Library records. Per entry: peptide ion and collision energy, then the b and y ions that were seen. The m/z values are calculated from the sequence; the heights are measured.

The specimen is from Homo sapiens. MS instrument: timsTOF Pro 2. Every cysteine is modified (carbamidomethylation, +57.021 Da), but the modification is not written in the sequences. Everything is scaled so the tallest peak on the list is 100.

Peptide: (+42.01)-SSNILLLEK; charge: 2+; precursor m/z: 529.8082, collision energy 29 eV
912.50,2 [b8]  728.49,2 [y6]  615.41,60 [y5]  557.29,33 [b5]  502.32,100 [y4]  389.24,77 [y3]  276.16,33 [y2]

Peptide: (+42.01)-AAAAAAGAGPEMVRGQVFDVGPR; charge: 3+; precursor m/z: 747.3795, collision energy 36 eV
1451.71,18 [b16]  1064.04,9 [y22++]  1028.52,37 [y21++]  993.00,23 [y20++]  974.51,16 [y9]  957.49,50 [y19++]  921.97,99 [y18++]  886.45,100 [y17++]
880.42,14 [b11]  857.94,41 [y16++]  822.42,34 [y15++]  793.91,46 [y14++]  690.36,19 [y6]  654.32,5 [b9]  615.34,22 [y11++]  597.30,22 [b8]
565.81,51 [y10++]  543.29,16 [y5]  526.26,69 [b7]  469.24,39 [b6]  428.26,49 [y4]  398.20,79 [b5]  395.22,18 [y7++]  327.17,65 [b4]
256.13,42 [b3]

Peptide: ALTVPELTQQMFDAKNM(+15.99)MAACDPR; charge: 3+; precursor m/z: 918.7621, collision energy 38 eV
1285.58,56 [y22++]  1280.55,49 [y11]  1242.06,35 [b22++]  1235.06,32 [y21++]  1185.52,100 [y20++]  1136.99,40 [y19++]  1081.59,33 [b10]  1072.47,44 [y18++]
1015.93,18 [y17++]  967.97,46 [b17++]  965.41,9 [y16++]  894.45,52 [b16++]  837.43,77 [b15++]  820.34,58 [y7]  771.83,44 [y13++]  724.42,39 [b7]
689.30,26 [y6]  618.27,71 [y5]  547.23,11 [y4]  385.24,51 [b4]  286.18,44 [b3]  272.17,89 [y2]

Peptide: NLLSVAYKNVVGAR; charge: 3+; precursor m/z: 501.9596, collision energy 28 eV
1163.65,12 [y11]  1102.63,5 [b10]  1076.62,12 [y10]  1003.56,12 [b9]  977.55,22 [y9]  906.52,32 [y8]  889.51,25 [b8]  743.45,48 [y7]
695.41,41 [y13++]  638.87,67 [y12++]  629.86,31 [b12++]  615.36,68 [y6]  598.36,33 [b6]  582.33,100 [y11++]  538.81,55 [y10++]  501.31,40 [y5]
489.28,53 [y9++]  453.76,37 [y8++]  445.26,15 [b8++]  402.25,61 [y4]  372.23,22 [y7++]  341.22,23 [b3]  303.18,45 [y3]  246.16,31 [y2]
228.13,11 [b2]

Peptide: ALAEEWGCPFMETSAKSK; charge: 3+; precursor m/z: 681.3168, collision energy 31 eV
985.95,47 [y17++]  929.41,100 [y16++]  893.89,57 [y15++]  829.37,44 [y14++]  757.35,19 [b7]  563.28,33 [y10++]  385.21,43 [b4]  256.17,50 [b3]

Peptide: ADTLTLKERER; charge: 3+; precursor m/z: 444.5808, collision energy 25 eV
931.53,12 [y7]  830.48,15 [y6]  717.40,3 [y5]  630.85,67 [y10++]  615.33,17 [b6]  589.31,13 [y4]  573.34,100 [y9++]  522.81,49 [y8++]
514.79,14 [b9++]  466.27,51 [y7++]  460.26,17 [y3]  415.75,24 [y6++]  359.20,23 [y5++]  304.16,21 [y2]  288.12,22 [b3]

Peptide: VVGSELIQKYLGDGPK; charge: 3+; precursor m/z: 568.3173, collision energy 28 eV
1118.62,14 [y10]  1005.54,20 [y9]  877.48,15 [y8]  826.47,12 [b8]  802.44,40 [y15++]  752.90,100 [y14++]  749.38,26 [y7]  724.39,22 [y13++]
680.88,15 [y12++]  616.36,37 [y11++]  586.32,3 [y6]  585.32,14 [b6]  559.81,11 [y10++]  473.24,20 [y5]  472.24,15 [b5]  375.20,15 [y7++]
301.19,8 [y3]

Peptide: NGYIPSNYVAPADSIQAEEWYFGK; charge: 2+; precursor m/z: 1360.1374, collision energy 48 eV
1362.63,25 [b13]  1247.61,72 [b12]  1079.52,11 [b10]  1029.47,25 [y8]  1008.48,69 [b9]  909.41,25 [b8]  829.39,24 [y6]  632.30,45 [b6]
514.27,60 [y4]  351.20,100 [y3]  335.14,27 [b3]

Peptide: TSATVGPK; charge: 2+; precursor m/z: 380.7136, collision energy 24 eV
659.37,100 [y7]  614.31,6 [b7]  572.34,64 [y6]  501.30,18 [y5]  400.26,19 [y4]  361.17,16 [b4]  301.19,10 [y3]  260.12,8 [b3]
244.17,9 [y2]

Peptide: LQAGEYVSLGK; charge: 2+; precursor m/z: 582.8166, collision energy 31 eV
1051.54,4 [y10]  961.50,5 [b9]  923.48,100 [y9]  852.45,24 [y8]  795.42,1 [y7]  761.38,4 [b7]  666.38,24 [y6]  662.31,10 [b6]
503.32,11 [y5]  499.25,3 [b5]  404.25,12 [y4]  370.21,9 [b4]  317.22,7 [y3]  313.19,10 [b3]  242.15,10 [b2]  204.13,7 [y2]